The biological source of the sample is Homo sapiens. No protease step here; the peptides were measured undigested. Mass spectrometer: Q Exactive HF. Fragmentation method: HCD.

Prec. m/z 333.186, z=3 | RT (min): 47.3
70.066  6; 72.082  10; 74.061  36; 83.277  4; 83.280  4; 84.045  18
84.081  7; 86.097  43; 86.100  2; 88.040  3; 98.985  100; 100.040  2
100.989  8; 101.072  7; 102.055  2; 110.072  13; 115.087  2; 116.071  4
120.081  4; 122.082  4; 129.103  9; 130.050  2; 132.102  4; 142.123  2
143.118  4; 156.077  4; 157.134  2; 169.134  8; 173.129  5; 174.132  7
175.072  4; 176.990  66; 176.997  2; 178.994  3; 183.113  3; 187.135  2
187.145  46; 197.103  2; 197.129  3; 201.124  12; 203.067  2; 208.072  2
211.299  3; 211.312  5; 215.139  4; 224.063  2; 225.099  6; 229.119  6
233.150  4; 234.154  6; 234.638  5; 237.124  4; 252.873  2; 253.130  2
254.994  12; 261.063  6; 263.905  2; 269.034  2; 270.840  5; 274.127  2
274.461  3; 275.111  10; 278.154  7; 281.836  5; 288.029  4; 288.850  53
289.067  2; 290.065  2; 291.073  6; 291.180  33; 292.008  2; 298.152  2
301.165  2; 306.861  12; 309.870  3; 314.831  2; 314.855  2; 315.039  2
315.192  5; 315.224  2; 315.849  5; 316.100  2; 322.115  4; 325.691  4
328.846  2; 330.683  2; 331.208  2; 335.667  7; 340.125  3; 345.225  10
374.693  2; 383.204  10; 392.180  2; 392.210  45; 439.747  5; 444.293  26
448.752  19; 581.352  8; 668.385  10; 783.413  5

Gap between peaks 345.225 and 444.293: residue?
The peaks are 99.068 apart, matching valine (V) with residue mass 99.068.

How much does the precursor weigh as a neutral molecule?
With 1.00728 as the proton mass, (m/z − 1.00728) × 3 = 996.536 Da.

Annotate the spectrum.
{"132.10": "y1 +I", "345.23": "y3 +RG", "444.29": "y4 +V", "581.35": "y5 +H", "291.18": "y5 2+", "668.39": "y6 +S", "783.41": "y7 +D", "392.21": "y7 2+", "448.75": "y8 2+ +L", "215.14": "b2 +TL", "325.69": "y6-H2O 2+", "383.20": "y7-H2O 2+", "439.75": "y8-H2O 2+", "197.13": "b2-H2O", "74.06": "a1", "187.15": "a2", "322.12": "int(DSH-H2O)", "340.13": "int(DSH)", "72.08": "imm(V)", "86.10": "imm(L/I)", "88.04": "imm(D)", "110.07": "imm(H)"}

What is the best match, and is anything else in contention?
TLDSHVRGI (firm, 99%)